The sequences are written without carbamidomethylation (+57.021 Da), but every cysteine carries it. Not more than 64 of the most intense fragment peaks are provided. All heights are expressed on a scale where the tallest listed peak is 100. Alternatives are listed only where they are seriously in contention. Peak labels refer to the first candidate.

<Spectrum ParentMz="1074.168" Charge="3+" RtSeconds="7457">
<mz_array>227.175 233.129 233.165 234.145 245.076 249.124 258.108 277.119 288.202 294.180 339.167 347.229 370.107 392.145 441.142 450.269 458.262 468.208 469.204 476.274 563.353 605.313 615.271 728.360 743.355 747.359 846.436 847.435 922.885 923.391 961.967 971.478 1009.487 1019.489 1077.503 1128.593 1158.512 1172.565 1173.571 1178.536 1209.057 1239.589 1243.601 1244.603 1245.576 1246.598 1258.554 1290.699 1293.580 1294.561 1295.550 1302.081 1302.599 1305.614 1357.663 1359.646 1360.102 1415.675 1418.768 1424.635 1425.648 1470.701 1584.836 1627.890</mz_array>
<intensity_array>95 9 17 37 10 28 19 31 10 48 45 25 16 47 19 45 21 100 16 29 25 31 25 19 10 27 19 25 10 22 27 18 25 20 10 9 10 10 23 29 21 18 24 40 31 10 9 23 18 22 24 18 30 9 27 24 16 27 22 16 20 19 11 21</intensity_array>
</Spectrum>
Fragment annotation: y2 (234.145); y3 (347.229); y4 (476.274); y5 (605.313); y7 (847.435); y10 (1178.536); y11 (1293.580); y16(2+) (961.967); y17(2+) (1019.489); y19(2+) (1158.512); y20(2+) (1209.057); y21(2+) (1302.081); b2 (227.175); y4-18 (458.262); internal FED (392.145)
ID: LLFEDWTYDDFRNVLDSEDEIEELSK (0.99)
Modified residues: none
Theoretical neutral mass: 3219.4772 Da
Explained intensity: 29%
Protein match: Chitinase domain-containing protein 1 (CHID1, Q9BWS9)
Residues: 150-175
Taxon: Homo sapiens
Observed mass: 3219.482 Da
Order taken from the database: F3-D5, Y8-D9, F11-L15, S17-D19, E20-I21, S25-K26

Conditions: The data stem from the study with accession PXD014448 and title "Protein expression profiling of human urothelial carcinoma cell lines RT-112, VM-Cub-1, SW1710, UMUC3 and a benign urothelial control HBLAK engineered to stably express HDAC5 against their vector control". Organism(s): Homo sapiens. Sample details: strain: SW1710; material: cultured cells; genotype: empty vector control; health: urothelial carcinoma; medium: DMEM GlutaMAX with 10% fetal calf serum. Proteolysis: trypsin. Spectra were acquired by HCD fragmentation; the instrument was Q Exactive.